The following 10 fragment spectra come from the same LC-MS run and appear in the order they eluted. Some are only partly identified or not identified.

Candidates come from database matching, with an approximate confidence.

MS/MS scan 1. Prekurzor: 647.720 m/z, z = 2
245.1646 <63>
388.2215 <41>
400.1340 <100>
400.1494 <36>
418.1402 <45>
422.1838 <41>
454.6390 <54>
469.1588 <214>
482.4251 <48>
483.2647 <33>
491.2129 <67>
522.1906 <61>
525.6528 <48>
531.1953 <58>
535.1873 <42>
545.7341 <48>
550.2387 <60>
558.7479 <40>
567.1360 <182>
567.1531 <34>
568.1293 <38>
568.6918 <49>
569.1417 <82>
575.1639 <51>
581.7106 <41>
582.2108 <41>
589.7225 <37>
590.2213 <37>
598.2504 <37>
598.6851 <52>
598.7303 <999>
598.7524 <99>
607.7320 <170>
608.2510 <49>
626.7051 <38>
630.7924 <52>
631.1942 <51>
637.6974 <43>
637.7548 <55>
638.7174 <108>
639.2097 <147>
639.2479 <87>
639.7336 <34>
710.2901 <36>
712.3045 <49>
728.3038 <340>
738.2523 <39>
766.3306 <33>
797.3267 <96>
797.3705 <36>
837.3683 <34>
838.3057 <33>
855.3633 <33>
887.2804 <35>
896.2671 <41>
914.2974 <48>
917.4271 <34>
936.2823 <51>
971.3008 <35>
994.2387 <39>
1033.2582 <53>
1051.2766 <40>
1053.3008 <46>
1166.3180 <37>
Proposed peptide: Y[Phospho]RS[Phospho]PY[Phospho]SGPK - 0.98
Fragment ions: precursor-H3PO4++ = 598.7303, y(6) = 728.3038, b(3)-H3PO4 = 469.1588, b(3) = 567.1360, precursor-NH3++ = 639.2097, precursor-H2O++ = 638.7174, b(2) = 400.1340, y(7)-H3PO4 = 797.3267, b(7)-H2O = 1033.2582, y(4) = 388.2215, b(6)-H3PO4 = 896.2671, b(7) = 1051.2766, b(6) = 994.2387, y(6)-H2O = 710.2901

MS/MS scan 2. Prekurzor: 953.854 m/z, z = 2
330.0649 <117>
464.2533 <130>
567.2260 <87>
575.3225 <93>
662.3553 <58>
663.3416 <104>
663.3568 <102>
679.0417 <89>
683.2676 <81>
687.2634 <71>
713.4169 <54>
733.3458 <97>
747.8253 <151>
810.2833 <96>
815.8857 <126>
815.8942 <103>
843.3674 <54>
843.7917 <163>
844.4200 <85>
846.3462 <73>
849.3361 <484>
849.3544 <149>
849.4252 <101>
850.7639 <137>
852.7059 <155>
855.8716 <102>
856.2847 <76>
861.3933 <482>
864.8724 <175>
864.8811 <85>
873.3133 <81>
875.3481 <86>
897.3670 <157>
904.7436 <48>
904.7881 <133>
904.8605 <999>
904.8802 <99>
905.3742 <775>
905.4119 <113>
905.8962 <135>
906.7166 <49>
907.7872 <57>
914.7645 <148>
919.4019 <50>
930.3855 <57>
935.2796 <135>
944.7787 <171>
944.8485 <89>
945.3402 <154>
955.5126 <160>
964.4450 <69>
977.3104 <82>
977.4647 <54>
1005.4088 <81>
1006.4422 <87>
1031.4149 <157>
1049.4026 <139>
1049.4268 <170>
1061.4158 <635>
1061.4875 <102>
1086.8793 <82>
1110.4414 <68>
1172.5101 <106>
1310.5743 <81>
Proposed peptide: KRDS[Phospho]DAGS[Phospho]ST[Phospho]PTTSTR - 0.15 / KRDS[Phospho]DAGS[Phospho]S[Phospho]TPTTSTR - 0.05 / KRDS[Phospho]DAGS[Phospho]STPT[Phospho]TSTR - 0.05 / KRDS[Phospho]DAGS[Phospho]STPTTS[Phospho]TR - 0.05
The doubt is over which residue is modified.
Fragment ions under the best match: precursor-H3PO4++ = 904.8605, precursor-NH3++ = 945.3402, y(4) = 464.2533, precursor-H2O++ = 944.8485, b(4) = 567.2260, b(8) = 977.3104, y(6) = 662.3553, y(8) = 930.3855, y(7) = 843.3674

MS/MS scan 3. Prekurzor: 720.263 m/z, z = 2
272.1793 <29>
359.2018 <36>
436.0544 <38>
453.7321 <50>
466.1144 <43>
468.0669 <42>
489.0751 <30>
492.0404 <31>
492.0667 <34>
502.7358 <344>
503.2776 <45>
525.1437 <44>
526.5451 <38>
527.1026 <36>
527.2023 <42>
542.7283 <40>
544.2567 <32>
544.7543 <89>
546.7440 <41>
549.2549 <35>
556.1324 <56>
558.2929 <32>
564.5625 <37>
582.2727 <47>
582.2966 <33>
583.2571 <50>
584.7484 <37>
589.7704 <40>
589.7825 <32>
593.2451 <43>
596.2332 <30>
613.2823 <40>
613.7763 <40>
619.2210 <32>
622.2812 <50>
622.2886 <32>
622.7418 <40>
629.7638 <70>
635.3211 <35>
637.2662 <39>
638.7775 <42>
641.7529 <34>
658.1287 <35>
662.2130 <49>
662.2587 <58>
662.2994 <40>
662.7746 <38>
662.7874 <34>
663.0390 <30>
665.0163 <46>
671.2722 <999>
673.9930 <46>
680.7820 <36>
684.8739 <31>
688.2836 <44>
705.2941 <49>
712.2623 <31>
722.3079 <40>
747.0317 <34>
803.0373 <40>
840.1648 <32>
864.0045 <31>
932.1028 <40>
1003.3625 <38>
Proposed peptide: no reliable match

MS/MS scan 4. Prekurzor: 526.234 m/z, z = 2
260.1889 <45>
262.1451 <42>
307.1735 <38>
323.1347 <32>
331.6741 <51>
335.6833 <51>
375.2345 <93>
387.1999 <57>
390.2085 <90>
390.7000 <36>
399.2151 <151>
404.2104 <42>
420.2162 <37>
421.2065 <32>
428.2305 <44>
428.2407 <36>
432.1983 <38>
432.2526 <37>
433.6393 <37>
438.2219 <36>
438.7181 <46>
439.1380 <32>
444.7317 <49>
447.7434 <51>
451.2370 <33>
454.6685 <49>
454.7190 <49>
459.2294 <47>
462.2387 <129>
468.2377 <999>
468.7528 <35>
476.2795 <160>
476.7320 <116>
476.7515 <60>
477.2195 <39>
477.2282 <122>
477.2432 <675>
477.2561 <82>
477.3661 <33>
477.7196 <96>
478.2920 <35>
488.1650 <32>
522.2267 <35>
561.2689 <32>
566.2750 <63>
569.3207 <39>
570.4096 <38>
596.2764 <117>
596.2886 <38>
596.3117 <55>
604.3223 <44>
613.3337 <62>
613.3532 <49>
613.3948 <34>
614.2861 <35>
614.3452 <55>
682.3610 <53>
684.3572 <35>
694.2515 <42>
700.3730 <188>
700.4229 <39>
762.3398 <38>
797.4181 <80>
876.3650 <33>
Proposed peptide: SS[Phospho]PSHTISR - 0.55 / S[Phospho]SPSHTISR - 0.40
The doubt is over which residue is modified.
Fragment ions under the best match: precursor-H3PO4++ = 477.2432, y(6) = 700.3730, y(4) = 476.2795, y(7)++ = 399.2151, y(3) = 375.2345, y(7)-H2O++ = 390.2085, y(7) = 797.4181, y(5) = 613.3337, y(5)-NH3 = 596.3117, y(6)-H2O = 682.3610, y(5)++ = 307.1735, y(7)-NH3++ = 390.7000

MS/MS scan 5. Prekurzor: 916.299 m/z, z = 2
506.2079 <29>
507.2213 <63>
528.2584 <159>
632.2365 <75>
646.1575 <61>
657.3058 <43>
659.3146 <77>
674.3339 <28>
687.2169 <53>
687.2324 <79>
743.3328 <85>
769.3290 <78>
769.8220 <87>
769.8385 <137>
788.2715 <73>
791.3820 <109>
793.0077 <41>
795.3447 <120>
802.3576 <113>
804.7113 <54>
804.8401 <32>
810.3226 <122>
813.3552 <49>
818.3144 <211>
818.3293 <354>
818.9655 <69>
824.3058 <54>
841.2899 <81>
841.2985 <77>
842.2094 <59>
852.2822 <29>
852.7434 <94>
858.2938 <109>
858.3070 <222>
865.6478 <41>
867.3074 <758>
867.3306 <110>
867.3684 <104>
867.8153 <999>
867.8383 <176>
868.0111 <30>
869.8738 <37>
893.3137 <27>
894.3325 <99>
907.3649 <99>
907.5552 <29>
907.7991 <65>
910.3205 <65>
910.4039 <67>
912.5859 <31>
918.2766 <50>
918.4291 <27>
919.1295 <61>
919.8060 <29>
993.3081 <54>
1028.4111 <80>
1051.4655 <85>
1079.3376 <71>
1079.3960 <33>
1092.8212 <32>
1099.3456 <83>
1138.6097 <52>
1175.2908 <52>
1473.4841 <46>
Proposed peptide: KFDHES[Phospho]S[Phospho]PGT[Phospho]DEDK - 0.75
Fragment ions: precursor-H3PO4++ isotope = 867.8153, precursor-H3PO4++ = 867.3074, b(4) = 528.2584, y(7)-H3PO4 = 743.3328, y(7) = 841.2985, precursor-NH3++ = 907.7991, y(8)-H3PO4 = 910.3205, b(6) = 824.3058, y(5) = 687.2169, y(9) = 1175.2908, b(5) = 657.3058, y(4) = 506.2079, b(7)-H3PO4 = 893.3137

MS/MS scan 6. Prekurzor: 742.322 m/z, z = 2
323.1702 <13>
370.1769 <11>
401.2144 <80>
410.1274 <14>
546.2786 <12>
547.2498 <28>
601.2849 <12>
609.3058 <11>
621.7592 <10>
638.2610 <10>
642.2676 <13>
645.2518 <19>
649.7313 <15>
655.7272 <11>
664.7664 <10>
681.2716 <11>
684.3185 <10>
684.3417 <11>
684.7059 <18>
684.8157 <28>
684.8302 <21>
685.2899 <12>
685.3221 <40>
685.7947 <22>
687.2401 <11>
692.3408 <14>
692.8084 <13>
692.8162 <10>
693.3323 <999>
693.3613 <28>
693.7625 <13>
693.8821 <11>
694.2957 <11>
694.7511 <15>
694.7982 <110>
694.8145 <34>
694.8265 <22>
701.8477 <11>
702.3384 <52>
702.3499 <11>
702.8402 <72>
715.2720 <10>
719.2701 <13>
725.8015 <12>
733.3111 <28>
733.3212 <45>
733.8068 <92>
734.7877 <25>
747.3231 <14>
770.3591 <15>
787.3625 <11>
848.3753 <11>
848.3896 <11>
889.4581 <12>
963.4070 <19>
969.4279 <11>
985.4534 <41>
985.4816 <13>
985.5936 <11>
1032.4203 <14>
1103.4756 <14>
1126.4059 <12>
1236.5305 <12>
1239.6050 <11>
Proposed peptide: PSANRENFS[Phospho]PER - 0.35
Fragment ions: precursor-H3PO4++ = 693.3323, precursor-NH3++ = 733.8068, y(3) = 401.2144, b(9)-H3PO4 = 985.4534, precursor-H2O++ = 733.3111, y(10)-H3PO4++ = 601.2849, y(11)-NH3++ = 685.2899, b(4) = 370.1769, y(5) = 715.2720

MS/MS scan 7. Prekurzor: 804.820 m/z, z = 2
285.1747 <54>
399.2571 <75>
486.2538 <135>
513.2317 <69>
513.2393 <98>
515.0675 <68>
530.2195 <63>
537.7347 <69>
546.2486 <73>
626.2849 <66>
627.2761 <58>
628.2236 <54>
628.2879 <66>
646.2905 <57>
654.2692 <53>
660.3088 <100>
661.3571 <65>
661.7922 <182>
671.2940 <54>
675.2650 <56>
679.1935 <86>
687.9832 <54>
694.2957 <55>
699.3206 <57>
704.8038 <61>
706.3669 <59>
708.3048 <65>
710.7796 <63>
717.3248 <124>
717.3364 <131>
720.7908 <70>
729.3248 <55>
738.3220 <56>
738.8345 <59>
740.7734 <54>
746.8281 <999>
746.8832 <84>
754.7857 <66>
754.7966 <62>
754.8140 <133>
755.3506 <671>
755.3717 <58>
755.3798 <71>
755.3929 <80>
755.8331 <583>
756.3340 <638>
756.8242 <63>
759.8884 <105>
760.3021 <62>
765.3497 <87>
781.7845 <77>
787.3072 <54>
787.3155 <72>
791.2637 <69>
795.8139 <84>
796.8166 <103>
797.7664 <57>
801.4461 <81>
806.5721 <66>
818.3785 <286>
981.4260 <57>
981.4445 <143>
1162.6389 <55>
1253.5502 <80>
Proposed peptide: STS[Phospho]SGQYTGFNDHK - 0.90
Fragment ions: precursor-H3PO4++ isotope = 756.3340, precursor-H3PO4++ = 755.8331, y(7) = 818.3785, y(12)-H3PO4++ = 661.7922, y(8) = 981.4445, y(6) = 717.3364, y(5) = 660.3088, y(4) = 513.2393, precursor-H2O++ = 795.8139, y(11) = 1253.5502, y(9)-H2O++ = 546.2486, b(7) = 791.2637, y(12)++ = 710.7796, b(6)-H3PO4 = 530.2195, y(11)++ = 627.2761, y(6)-H2O = 699.3206

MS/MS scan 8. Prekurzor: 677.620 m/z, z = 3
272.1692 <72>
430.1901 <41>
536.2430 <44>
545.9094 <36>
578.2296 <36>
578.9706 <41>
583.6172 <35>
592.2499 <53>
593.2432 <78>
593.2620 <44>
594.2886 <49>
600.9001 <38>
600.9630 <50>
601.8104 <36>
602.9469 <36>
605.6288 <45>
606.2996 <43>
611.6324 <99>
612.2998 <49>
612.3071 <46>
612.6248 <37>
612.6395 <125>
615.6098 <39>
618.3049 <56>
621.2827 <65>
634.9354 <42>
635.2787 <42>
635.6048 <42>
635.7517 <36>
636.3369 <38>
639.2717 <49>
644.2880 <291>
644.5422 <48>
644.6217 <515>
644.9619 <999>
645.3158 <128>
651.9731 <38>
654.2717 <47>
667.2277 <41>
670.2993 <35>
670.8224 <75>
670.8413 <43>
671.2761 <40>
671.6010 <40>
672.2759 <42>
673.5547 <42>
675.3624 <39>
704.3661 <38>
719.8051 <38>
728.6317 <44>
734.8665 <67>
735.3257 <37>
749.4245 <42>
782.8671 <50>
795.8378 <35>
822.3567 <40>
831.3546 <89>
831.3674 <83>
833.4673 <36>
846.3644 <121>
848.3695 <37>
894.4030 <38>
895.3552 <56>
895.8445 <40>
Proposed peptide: AGLGS[Phospho]PERPPKTS[Phospho]PGS[Phospho]PR - 0.45 / AGLGS[Phospho]PERPPKT[Phospho]SPGS[Phospho]PR - 0.05
The doubt is over which residue is modified.
Fragment ions under the best match: precursor-H3PO4+++ = 644.9619, y(15)-H3PO4++ = 846.3644, b(8)-NH3 = 831.3546, y(5) = 593.2432, b(13)-H3PO4++ = 670.8224, y(2) = 272.1692, y(15)++ = 895.3552, y(10)++ = 592.2499, b(7)-H3PO4 = 594.2886, y(16)+++ = 634.9354, b(13)++ = 719.8051, b(8) = 848.3695, y(11)++ = 670.2993

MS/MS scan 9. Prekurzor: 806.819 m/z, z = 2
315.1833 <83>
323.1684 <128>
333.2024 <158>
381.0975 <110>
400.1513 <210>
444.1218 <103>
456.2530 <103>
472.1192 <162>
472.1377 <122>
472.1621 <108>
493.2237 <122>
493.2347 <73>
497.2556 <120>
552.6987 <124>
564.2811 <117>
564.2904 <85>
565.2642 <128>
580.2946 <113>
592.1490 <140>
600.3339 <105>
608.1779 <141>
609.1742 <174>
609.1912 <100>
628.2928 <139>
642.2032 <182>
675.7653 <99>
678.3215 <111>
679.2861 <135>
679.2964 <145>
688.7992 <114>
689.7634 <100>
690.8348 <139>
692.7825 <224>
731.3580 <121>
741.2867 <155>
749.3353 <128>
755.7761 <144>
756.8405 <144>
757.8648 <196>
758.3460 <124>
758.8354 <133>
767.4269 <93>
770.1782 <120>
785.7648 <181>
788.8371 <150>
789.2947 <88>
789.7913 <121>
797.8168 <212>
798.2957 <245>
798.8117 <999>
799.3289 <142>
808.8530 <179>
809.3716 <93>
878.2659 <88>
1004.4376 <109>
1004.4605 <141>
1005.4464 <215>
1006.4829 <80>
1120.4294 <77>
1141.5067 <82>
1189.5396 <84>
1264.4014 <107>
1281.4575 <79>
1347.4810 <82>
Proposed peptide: NNY[Phospho]HPVEDAC[Carbamidomethyl]WK - 0.55
Fragment ions: precursor-NH3++ = 798.2957, y(10)++ = 692.7825, precursor-H2O++ = 797.8168, b(4) = 609.1742, b(3) = 472.1192, y(11)-NH3++ = 741.2867, y(8) = 1004.4605, b(4)-NH3 = 592.1490, y(5) = 679.2861, y(3) = 493.2237, a(3) = 444.1218, y(2)-H2O = 315.1833, y(9) = 1141.5067, b(9) = 1120.4294

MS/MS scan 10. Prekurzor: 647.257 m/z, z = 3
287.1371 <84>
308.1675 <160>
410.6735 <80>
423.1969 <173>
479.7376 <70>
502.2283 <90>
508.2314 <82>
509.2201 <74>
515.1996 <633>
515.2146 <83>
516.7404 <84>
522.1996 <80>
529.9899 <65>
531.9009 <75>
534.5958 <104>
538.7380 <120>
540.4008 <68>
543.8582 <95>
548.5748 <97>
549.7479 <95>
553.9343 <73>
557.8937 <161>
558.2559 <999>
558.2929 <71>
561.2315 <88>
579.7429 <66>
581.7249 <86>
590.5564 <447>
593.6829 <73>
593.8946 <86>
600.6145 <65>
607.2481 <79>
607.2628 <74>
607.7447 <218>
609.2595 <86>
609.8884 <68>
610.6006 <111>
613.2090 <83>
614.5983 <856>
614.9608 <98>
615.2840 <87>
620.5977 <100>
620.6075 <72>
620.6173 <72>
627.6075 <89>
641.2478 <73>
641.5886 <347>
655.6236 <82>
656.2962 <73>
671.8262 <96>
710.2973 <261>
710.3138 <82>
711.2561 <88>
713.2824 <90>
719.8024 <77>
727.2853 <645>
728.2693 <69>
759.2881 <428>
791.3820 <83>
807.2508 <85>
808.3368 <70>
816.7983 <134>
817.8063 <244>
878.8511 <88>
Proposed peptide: LGHDPY[Phospho]RLT[Phospho]PDPY[Phospho]R - 0.70
Fragment ions: b(9)-H3PO4++ = 558.2559, precursor-H3PO4+++ = 614.5983, y(5) = 727.2853, y(3) = 515.1996, y(12)+++ = 590.5564, y(10)++ = 759.2881, precursor-NH3+++ = 641.5886, y(10)-H3PO4++ = 710.2973, b(4) = 423.1969, b(3) = 308.1675, y(11)++ = 816.7983, b(11)++ = 713.2824, b(8)++ = 516.7404, y(4)-NH3 = 613.2090, b(8)-NH3++ = 508.2314, b(9)++ = 607.2481, precursor-H2O+++ = 641.2478

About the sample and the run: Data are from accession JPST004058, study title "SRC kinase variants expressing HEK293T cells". The sample was taken from Homo sapiens. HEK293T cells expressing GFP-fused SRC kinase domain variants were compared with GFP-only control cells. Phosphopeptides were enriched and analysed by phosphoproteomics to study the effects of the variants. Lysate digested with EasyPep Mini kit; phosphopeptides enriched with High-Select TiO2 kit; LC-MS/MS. The sample: strain: HEK293T; material: cell lysate; extract: TiO2 phosphopeptide enrichment. Proteins were cut into peptides with trypsin.